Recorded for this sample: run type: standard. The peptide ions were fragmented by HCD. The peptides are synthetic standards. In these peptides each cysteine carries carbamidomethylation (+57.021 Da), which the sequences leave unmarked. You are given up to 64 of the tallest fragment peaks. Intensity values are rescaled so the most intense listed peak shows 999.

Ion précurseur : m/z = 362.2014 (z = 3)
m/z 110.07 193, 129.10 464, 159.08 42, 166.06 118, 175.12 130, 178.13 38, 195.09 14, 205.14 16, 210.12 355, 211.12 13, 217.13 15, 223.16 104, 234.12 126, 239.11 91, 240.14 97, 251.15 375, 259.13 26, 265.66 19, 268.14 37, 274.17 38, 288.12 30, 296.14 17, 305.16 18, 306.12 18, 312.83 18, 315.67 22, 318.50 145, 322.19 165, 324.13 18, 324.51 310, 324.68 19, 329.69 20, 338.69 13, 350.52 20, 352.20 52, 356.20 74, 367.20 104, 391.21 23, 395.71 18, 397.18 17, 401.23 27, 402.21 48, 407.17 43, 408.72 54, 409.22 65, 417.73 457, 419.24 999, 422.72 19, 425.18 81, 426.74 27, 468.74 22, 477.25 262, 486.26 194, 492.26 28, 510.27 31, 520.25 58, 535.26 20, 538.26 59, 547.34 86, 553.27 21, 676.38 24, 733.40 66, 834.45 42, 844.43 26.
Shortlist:
  LHTGEKPFR (confidence 0.99)
Chemical formula: C49H77N15O13; Calculated monoisotopic mass: 1083.5825 Da; Bond coverage: 8 of 8; Neutral mass: 1083.582 Da; Residues whose order the peaks leave open: none
Annotation: 110.07 Imm-H | 159.08 internal TG | 175.12 y1+ | 210.12 y3++ | 211.12 internal HT-CO | 223.16 a2+ | 239.11 internal HT | 251.15 b2+ | 265.66 y4-NH3++ | 274.17 y4++ | 288.12 internal TGE | 296.14 internal HTG | 305.16 y2-NH3+ | 322.19 y2+ | 324.51 y8+++ | 324.68 b6-H2O++ | 329.69 y5-H2O++ | 338.69 y5++ | 352.20 b3+ | 356.20 prec-H2O+++ | 367.20 y6++ | 391.21 b4-H2O+ | 401.23 y3-H2O+ | 402.21 y3-NH3+ | 408.72 y7-H2O++ | 409.22 b4+ | 417.73 y7++ | 419.24 y3+ | 425.18 internal HTGE | 477.25 y8-H2O++ | 486.26 y8++ | 510.27 a5+ | 520.25 b5-H2O+ | 538.26 b5+ | 547.34 y4+ | 676.38 y5+ | 733.40 y6+ | 834.45 y7+